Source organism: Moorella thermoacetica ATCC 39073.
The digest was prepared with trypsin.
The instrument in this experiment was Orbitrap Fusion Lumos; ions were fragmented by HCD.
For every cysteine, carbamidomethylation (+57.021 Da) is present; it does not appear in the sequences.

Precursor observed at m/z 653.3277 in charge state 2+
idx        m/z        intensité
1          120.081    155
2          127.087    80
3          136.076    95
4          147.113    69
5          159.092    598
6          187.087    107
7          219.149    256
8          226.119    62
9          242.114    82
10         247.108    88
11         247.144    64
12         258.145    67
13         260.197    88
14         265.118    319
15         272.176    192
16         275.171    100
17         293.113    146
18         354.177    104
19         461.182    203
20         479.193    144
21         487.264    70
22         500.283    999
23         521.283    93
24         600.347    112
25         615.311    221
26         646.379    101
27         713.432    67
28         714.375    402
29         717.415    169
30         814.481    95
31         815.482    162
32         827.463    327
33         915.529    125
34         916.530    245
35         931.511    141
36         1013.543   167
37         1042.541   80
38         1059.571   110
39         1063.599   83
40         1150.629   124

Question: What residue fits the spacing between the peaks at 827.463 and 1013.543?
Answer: Here the gap is 186.080, a match for tryptophan (W) with its residue mass of 186.079.

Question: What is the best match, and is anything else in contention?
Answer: EYWIVDPQQK (prob. 0.99)

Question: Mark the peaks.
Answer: imm. Y 136.076 | y1 147.113 | imm. W 159.092 | internal PQ 226.119 | y2-NH3 258.145 | a2 265.118 | y2 275.171 | b2 293.113 | internal PQQ 354.177 | b3-H2O 461.182 | b3 479.193 | y4 500.283 | y5 615.311 | y6 714.375 | y7 827.463 | y8 1013.543
Another precursor seems to contribute: GPSFTTIIASGPR [z=2] - b3 242.114 | y5 487.264 | y6 600.347 | y7 713.432 | y8 814.481 | y9 915.529